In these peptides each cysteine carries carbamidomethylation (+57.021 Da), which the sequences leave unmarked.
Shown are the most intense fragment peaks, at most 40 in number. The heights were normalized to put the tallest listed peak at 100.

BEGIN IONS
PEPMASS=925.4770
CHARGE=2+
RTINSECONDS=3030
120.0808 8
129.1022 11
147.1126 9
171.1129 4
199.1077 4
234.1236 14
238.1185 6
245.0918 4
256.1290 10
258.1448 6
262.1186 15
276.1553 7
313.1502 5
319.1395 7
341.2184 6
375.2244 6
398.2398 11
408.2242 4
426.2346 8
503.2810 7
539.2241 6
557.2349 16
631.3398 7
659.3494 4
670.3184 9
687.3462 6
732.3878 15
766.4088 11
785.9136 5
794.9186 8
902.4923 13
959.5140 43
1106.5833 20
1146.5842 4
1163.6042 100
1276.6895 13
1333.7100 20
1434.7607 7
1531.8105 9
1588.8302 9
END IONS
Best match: NFGPTGIGFGGLTQQVEK
Conf.: 99%
Next best: none
Modifications: none
Molecular formula: C83H128N22O26
Calculated mass: 1848.9370 Da
Mass error: +1.3 ppm
Cleavages seen: 15 of 17
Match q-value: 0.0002
Protein: Cysteine and glycine-rich protein 3 (CSRP3, P50461)
Residues: 175-192
Taxon: Homo sapiens
Precursor neutral mass: 1848.939 Da
Order not fixed by the main ion series: N1-F2, G11-L12
What each peak is: [(1163.60, "y11"), (959.51, "y9"), (1333.71, "y13"), (1106.58, "y10"), (557.23, "b6-NH3"), (732.39, "y6"), (262.12, "b2"), (234.12, "a2"), (902.49, "y8"), (1276.69, "y12"), (129.10, "y1-H2O"), (766.41, "y15++"), (256.13, "internal GPT"), (670.32, "b7-NH3"), (147.11, "y1"), (1588.83, "y16"), (1531.81, "y15"), (794.92, "y16++"), (120.08, "immonium F"), (426.23, "internal PTGIG"), (276.16, "y2"), (319.14, "b3"), (631.34, "y5"), (503.28, "y4"), (1434.76, "y14"), (258.14, "y2-H2O"), (687.35, "b7"), (238.12, "internal GPT-H2O"), (375.22, "y3"), (785.91, "y16-H2O++"), (313.15, "internal GPTG"), (1146.58, "y11-NH3"), (659.35, "a7"), (171.11, "internal GI"), (245.09, "b2-NH3"), (199.11, "internal PT")]

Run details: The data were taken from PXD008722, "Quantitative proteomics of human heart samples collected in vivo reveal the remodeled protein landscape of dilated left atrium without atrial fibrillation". Origin (species): Homo sapiens. Conditions of this sample: material: right atrium biopsy; clinical group: mitral valve regurgitation; fraction: 6. Digested with trypsin. Setup: Q Exactive, HCD.